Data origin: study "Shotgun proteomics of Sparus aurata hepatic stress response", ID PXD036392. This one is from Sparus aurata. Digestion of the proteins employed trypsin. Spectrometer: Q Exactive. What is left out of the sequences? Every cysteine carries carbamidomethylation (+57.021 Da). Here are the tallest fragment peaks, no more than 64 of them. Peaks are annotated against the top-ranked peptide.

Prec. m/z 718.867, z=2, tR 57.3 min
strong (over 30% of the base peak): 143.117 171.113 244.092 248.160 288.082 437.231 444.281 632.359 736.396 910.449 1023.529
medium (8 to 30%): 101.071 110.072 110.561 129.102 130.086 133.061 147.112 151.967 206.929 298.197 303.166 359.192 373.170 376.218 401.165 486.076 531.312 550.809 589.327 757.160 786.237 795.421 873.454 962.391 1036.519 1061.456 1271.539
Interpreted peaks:
147.112,y1
248.160,y2
444.281,y4
531.312,y5
632.359,y6
795.421,y7
910.449,y8
1023.529,y9
171.113,b2
129.102,y1-H2O
130.086,y1-NH3
143.117,a2
244.092,internal DQ
101.071,Imm-Q
Shortlist: {"AVDQIDYTSPVTK": "99%"}
Chemical formula: C63H101N15O23; Calculated mass: 1435.7195 Da; Share of listed intensity explained: 57%; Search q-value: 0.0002; Species: Sparus aurata; Stretches of unproven order: A1-V2, D3-Q4, P10-V11